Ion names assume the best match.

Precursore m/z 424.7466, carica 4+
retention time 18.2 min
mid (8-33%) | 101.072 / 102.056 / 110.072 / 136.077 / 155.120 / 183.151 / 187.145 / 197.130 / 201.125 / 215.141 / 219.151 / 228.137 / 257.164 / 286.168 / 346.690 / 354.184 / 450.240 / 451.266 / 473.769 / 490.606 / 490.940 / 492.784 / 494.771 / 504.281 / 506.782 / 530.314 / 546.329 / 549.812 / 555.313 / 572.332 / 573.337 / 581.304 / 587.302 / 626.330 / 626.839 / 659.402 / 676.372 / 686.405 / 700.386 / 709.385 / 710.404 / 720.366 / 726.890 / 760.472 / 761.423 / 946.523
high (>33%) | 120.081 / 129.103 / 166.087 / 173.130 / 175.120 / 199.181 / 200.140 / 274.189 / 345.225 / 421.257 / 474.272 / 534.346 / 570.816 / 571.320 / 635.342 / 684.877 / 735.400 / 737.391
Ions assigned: 175.120 -> y1 +R, 274.189 -> y2 +V, 345.225 -> y3 +A, 474.272 -> y4 +E, 571.320 -> y5 +P, 286.168 -> y5^2+, 570.816 -> y9^2+, 635.342 -> y10^2+ +E, 684.877 -> y11^2+ +V, 735.400 -> y12^2+ +T, 490.606 -> y12^3+, 676.372 -> b11^2+, 761.423 -> b13^2+ +AV, 257.164 -> y2-17, 626.330 -> y10-18^2+, 726.890 -> y12-17^2+, 199.181 -> a2, 530.314 -> RLYP internal, 102.056 -> immonium E, 110.072 -> immonium H, 136.077 -> immonium Y, 490.940 -> y12^3+ isotope
First choice: ILTVEHRLYPEAVR (near certain)
PTMs: none
Chemical formula: C77H126N22O21
Calculated monoisotopic mass: 1694.9468 Da
Error: +6.2 ppm
Intensity explained: 41%
Backbone bonds with an ion: 9 of 13
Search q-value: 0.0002
Protein match: Phosphoribosylglycinamide formyltransferase (purN, A0A8S0WFE9)
Taxon: Acididesulfobacillus acetoxydans
Precursor neutral mass: 1694.957 Da
Order taken from the database: H6-Y9

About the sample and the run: The analysed material came from Acididesulfobacillus acetoxydans. Recorded for this sample: strain: DSM 29876; material: cells; medium: anoxic basal medium with glycerol and yeast extract; time: mid-exponential phase; treatment: sulfate as electron acceptor (20 mM sulfate). Digested with trypsin. The instrument was Orbitrap Exploris 480, and the fragmentation method was HCD.